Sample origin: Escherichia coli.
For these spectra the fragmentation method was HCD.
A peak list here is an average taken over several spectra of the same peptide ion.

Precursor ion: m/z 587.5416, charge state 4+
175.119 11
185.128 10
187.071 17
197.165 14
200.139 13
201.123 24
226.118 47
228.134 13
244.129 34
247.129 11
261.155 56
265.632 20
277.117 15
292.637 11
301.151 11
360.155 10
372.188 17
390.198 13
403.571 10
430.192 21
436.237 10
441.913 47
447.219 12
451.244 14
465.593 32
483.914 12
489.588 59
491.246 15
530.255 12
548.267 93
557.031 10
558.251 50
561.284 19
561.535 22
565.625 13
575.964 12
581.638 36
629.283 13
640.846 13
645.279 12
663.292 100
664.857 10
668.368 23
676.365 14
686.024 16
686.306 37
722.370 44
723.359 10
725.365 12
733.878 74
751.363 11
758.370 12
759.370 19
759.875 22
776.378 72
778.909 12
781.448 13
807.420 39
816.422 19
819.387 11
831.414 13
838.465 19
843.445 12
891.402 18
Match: DAKDQAGIDKIM(cam)IDLDGTENK - 0.85 or DAKDQAGIDK(cam)IMIDLDGTENK - 0.10 or DAKDQAGID(cam)KIMIDLDGTENK - 0.05
The fragments leave the site open.
Modifications: carbamidomethylation on M12
Molecular formula: C97H163N27O38S
Protein: Enolase (eno, P0A6P9)
Position in protein: 83-103
Order not shown by the fragments: D1-A2, K3-D4, I8-I13, N20-K21
Peak identities (top candidate):
| m/z | ion |
|---|---|
| 663.292 | y6 |
| 548.267 | y5 |
| 776.378 | y7 |
| 261.155 | y2 |
| 558.251 | b5 |
| 686.306 | b7 |
| 244.129 | y2-NH3 |
| 430.192 | b4 |
| 265.632 | y5-H2O^2+ |
| 891.402 | y8 |
| 372.188 | y3-H2O |
| 187.071 | b2 |
| 491.246 | y4 |
| 390.198 | y3 |
| 629.283 | b6 |
| 200.139 | int AK |
| 645.279 | y6-H2O |
| 758.370 | y7-H2O |
| 530.255 | y5-H2O |